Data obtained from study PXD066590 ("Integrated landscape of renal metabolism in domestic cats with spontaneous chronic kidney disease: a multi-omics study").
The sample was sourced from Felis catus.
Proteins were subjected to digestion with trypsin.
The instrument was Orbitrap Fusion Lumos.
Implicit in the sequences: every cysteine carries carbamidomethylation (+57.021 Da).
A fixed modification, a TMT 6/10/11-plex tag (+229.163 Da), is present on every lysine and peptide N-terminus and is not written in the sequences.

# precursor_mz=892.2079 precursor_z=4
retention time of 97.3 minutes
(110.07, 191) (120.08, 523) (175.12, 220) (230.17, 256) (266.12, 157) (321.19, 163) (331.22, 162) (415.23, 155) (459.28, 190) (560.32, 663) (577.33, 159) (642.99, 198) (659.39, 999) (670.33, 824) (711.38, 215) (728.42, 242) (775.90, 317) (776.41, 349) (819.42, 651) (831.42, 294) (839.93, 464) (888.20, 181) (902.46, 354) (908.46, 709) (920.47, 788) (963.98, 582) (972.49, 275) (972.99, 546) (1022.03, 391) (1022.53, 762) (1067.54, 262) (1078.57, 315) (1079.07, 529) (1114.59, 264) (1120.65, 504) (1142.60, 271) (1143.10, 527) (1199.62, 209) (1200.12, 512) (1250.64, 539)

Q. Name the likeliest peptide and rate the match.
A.
#1 TQTVCTFTNGALVQHQEWDGKESTITR, 0.99

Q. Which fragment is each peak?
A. {"110.07": "imm H", "120.08": "imm F", "175.12": "y1", "230.17": "cleaved tag", "266.12": "internal-QH", "331.22": "b1", "459.28": "b2", "560.32": "b3", "577.33": "y5", "659.39": "b4", "711.38": "y10++", "775.90": "y11++", "776.41": "y11++ iso1", "819.42": "b5", "831.42": "y12-NH3++", "839.93": "y12++", "902.46": "b6-H2O", "908.46": "y13++", "920.47": "b6", "963.98": "y14-NH3++", "972.49": "y14++", "972.99": "y14++ iso1", "1022.03": "y15++", "1022.53": "y15++ iso1", "1067.54": "b7", "1078.57": "y16++", "1079.07": "y16++ iso1", "1120.65": "y8", "1142.60": "y18++", "1143.10": "y18++ iso1", "1199.62": "y19++", "1200.12": "y19++ iso1"}

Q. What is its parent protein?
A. Fatty acid binding protein 5 (A0ABI7W789), residues 278 to 304; the same sequence is also encoded elsewhere (other genes: 7).

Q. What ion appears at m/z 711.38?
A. The peak at m/z 711.38 is the ion y10++, which here means the last 10 residues (WDGKESTITR), charge 2+.